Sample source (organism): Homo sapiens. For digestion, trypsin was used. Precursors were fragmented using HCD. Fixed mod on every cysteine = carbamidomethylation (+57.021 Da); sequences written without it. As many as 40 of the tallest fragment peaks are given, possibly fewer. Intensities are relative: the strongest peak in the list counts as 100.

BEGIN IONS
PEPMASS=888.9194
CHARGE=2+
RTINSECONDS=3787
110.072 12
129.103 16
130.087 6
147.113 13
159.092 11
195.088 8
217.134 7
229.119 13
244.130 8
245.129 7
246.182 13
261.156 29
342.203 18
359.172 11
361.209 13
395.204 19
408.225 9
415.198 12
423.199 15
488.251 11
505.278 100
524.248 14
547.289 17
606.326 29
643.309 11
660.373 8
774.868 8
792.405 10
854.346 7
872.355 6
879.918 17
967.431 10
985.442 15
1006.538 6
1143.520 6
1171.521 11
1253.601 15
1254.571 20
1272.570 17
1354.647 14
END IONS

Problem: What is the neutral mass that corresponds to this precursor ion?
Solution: With 1.00728 as the proton mass, (m/z − 1.00728) × 2 = 1775.824 Da.

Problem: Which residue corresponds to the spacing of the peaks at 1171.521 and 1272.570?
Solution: Delta = 101.049; match: threonine (T) (residue mass 101.048).

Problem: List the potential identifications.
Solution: LDGHTSCTLWTPFNK
Certainty: 0.99

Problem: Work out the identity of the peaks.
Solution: y1 +K = 147.113, y2 +N = 261.156, y3 +F = 408.225, y4 +P = 505.278, y5 +T = 606.326, y6 +W = 792.405, y8 +TL = 1006.538, y10 +SC = 1253.601, y11 +T = 1354.647, y13^2 +GH = 774.868, b2 +LD = 229.119, b4 +GH = 423.199, b5 +T = 524.248, b8 +SCT = 872.355, b9 +L = 985.442, b10 +W = 1171.521, b11 +T = 1272.570, y1-H2O = 129.103, y1-NH3 = 130.087, y2-NH3 = 244.130, y4-NH3 = 488.251, b8-H2O = 854.346, b9-H2O = 967.431, b11-H2O = 1254.571, a4 = 395.204, a10 = 1143.520, prec-H2O^2 = 879.918, int(GH) = 195.088, int(PF-CO) = 217.134, int(PF) = 245.129, int(PFN) = 359.172, imm. H = 110.072, imm. W = 159.092

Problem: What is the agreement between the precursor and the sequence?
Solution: m/z (calc) = 888.9223; error = -3.3 ppm.

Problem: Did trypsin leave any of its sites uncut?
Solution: Count: 0.

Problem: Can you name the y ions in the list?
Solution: y1, y2, y3, y4, y5, y6, y8, y10, y11 and y13.